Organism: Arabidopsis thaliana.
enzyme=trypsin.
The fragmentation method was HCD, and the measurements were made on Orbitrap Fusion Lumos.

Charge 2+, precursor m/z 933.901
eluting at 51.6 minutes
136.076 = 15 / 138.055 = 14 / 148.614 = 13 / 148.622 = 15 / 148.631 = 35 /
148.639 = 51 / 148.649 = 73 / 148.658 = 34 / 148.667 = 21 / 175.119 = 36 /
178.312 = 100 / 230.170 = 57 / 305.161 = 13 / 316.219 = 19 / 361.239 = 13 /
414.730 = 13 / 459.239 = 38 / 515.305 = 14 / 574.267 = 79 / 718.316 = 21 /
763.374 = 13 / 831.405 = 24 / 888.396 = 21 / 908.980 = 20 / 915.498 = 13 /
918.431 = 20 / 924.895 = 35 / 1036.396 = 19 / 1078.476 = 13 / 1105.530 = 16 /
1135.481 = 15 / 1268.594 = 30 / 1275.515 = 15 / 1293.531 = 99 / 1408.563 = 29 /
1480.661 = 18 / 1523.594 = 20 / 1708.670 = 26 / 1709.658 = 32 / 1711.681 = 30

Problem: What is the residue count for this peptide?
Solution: It contains 14 residues.

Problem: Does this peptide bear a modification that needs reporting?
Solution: Yes. The peptide carries the following: a TMT 6/10/11-plex tag on the N-terminus, carbamidomethylation on C8 and carbamidomethylation on C11.

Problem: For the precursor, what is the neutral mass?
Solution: 1865.787 Da, from (m/z − 1.00728) × 2.

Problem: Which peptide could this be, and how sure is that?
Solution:
  [TMT6plex]-NDDGSLSC[Carbamidomethyl]GYC[Carbamidomethyl]SFR, very strong

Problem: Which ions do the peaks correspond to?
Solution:
y1+	175.119
y8+	1036.396
y11+	1293.531
y12+	1408.563
y13+	1523.594
b2+	459.239
b3+	574.267
b5+	718.316
b6+	831.405
b7+	918.431
b8+	1078.476
b9+	1135.481
y2-NH3+	305.161
y11-H2O+	1275.515
a1+	316.219
parent-H2O++	924.895
Y immonium	136.076
intact tag	230.170

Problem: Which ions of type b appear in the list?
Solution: b2, b3, b5, b6, b7, b8 and b9.

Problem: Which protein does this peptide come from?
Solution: Probable protein phosphatase 2C 76 (At5g53140, Q94AT1), residues 95 to 108 (not unique: other genes encoding it, 1).

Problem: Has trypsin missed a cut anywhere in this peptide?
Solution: No missed sites.

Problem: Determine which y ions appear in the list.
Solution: y1, y8, y11, y12 and y13.